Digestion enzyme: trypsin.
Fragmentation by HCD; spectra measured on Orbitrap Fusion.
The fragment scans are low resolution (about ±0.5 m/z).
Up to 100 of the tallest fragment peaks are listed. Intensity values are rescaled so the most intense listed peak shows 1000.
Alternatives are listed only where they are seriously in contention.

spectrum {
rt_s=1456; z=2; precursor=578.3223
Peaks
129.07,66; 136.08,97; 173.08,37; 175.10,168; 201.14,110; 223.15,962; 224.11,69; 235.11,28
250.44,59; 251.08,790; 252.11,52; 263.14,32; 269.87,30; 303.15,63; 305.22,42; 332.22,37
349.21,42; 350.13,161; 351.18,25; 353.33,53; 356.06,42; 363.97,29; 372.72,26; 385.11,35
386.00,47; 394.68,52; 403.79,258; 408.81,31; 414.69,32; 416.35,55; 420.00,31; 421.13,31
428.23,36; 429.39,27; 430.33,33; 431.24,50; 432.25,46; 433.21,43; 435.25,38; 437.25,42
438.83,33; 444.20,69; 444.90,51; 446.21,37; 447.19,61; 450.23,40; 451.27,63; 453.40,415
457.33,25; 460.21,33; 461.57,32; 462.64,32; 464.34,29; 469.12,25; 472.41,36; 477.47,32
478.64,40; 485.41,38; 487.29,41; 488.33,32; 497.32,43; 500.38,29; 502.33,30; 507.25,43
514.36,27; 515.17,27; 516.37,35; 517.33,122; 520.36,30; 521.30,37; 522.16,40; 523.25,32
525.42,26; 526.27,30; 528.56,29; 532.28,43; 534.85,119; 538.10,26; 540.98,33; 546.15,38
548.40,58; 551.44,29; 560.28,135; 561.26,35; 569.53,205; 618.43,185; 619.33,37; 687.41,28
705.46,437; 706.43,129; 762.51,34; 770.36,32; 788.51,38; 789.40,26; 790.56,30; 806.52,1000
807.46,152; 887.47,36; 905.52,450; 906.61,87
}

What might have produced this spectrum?
- SYVTSTTLKR: 0.99

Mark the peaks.
806.52 is y7; 223.15 is a2; 251.08 is b2; 905.52 is y8; 705.46 is y6; 453.40 is y8²⁺; 403.79 is y7²⁺; 569.53 is precursor-H2O²⁺; 618.43 is y5; 175.10 is y1; 350.13 is b3; 807.46 is y7 iso1; 706.43 is y6 iso1; 517.33 is y4; 534.85 is y9²⁺; 136.08 is imm(Y); 906.61 is y8 iso1; 451.27 is b4; 303.15 is y2; 416.35 is y3; 619.33 is y5 iso1; 332.22 is b3-H2O; 887.47 is y8-H2O; 687.41 is y6-H2O; 351.18 is b3 iso1

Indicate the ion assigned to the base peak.
Peak at m/z 806.52, assigned y7: the last 7 residues (TSTTLKR), charge 1+.